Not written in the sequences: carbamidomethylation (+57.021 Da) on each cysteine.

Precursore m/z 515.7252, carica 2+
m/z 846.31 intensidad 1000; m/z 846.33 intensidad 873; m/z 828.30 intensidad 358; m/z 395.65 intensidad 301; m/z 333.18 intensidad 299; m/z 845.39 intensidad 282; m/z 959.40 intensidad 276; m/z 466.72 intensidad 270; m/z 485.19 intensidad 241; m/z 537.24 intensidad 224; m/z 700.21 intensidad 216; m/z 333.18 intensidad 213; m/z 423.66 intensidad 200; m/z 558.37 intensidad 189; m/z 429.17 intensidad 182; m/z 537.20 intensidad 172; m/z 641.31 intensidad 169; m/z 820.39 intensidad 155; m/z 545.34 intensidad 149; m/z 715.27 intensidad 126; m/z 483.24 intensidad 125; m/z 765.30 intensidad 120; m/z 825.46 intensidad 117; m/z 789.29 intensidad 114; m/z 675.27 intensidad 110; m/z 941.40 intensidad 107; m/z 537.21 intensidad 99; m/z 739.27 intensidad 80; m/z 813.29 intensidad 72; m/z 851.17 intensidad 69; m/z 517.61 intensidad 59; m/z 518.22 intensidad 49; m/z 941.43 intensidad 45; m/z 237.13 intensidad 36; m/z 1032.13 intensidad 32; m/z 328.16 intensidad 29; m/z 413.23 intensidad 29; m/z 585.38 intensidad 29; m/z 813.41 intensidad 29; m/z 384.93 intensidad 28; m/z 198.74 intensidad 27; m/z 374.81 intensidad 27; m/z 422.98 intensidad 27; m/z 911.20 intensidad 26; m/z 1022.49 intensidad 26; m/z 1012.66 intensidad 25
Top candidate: AIGDHFY(+79.97)K - high, 99%
Molecular formula: C45H64N11O15P
Precursor mass error: +3.6 ppm
Explained intensity: 31%
Bonds covered: 5 of 7
Source protein: Protein phosphatase 1G (PPM1G, O15355)
Location: 399-406
Residues whose order the peaks leave open: D4-H5, Y7-K8
Peak labels: 423.66 y6^2+; 537.21 y3; 641.31 b6; 789.29 y5; 828.30 y6-H2O; 846.31 y6; 941.40 y7-H2O; 959.40 y7

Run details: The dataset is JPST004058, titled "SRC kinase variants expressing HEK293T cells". Material from Homo sapiens was analysed. Recorded for this sample: strain: HEK293T; material: cell lysate; extract: TiO2 phosphopeptide enrichment. The digesting enzyme was trypsin.